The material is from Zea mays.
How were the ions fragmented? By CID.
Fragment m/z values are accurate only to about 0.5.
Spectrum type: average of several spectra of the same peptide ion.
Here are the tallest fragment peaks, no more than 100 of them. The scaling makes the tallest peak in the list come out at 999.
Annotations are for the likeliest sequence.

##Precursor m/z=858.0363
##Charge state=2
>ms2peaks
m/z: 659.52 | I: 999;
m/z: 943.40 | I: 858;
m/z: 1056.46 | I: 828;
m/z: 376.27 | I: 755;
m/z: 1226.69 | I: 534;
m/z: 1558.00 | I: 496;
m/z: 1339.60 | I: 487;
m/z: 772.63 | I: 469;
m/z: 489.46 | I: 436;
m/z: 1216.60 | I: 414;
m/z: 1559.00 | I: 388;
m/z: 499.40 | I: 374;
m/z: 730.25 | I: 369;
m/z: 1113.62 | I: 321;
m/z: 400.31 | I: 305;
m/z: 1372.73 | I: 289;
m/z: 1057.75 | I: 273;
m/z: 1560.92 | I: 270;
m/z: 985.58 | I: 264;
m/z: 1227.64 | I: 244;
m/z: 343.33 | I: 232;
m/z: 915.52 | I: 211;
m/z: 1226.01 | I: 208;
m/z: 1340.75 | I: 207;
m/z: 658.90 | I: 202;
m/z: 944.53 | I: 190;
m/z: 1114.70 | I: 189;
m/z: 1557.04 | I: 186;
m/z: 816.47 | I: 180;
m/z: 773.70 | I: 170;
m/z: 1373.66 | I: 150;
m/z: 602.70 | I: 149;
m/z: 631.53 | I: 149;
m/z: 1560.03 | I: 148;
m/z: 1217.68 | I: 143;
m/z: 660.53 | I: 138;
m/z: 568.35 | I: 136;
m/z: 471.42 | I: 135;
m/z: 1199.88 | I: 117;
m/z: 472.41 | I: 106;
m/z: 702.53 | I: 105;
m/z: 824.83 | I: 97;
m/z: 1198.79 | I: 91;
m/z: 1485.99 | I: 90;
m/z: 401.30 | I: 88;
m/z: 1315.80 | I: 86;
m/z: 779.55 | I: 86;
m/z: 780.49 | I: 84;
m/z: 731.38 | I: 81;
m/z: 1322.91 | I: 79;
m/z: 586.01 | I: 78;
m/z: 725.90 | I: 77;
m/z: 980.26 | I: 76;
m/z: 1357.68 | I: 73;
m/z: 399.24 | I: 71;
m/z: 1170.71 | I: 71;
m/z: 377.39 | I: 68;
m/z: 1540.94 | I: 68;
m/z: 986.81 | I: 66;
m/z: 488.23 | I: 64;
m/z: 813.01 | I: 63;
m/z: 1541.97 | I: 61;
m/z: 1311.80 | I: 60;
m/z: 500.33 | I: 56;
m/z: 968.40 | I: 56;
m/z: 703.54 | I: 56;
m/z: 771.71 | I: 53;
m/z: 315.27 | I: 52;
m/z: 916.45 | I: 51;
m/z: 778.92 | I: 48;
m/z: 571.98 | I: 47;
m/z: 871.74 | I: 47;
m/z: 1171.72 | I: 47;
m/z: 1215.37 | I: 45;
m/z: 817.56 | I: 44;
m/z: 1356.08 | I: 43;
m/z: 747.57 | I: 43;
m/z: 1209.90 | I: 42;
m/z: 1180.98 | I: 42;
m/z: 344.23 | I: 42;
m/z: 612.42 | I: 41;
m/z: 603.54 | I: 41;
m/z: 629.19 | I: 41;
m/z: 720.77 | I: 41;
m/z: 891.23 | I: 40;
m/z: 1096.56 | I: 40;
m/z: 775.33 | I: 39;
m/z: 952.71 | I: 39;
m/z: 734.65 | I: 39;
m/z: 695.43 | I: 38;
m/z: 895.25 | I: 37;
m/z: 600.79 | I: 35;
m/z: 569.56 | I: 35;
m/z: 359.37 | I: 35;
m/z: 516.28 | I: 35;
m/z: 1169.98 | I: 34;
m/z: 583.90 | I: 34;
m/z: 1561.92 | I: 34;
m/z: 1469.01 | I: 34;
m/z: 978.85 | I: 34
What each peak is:
y1	376.27
y2	489.46
y4	659.52
y5	772.63
y6	871.74
y7	985.58
y9	1216.60
y10	1315.80
y11	1372.73
b1	343.33
b2	400.31
b3	499.40
b5	730.25
b7	943.40
b9	1113.62
b10	1226.69
b11	1339.60
y1-17	359.37
b9-17	1096.56
a1	315.27
a5	702.53
a6	816.47
a7	915.52
a11	1311.80
a3 or y2-18	471.42
b8 or y8	1056.46
a10 or y9-18	1198.79
y1 13C	377.39
b2 13C	401.30
b3 13C	500.33
y4 13C	660.53
b5 13C	731.38
y5 13C	773.70
b7 13C	944.53
b9 13C	1114.70
y9 13C	1217.68
b10 13C	1227.64
b11 13C	1340.75
y11 13C	1373.66
Best candidate: (tmt)-LGVC(cam)ANVLGLIK(tmt)
Chance of being right: 99%
Theoretical neutral mass: 1714.0581 Da
Explained intensity: 67%
Bonds covered: 10 of 11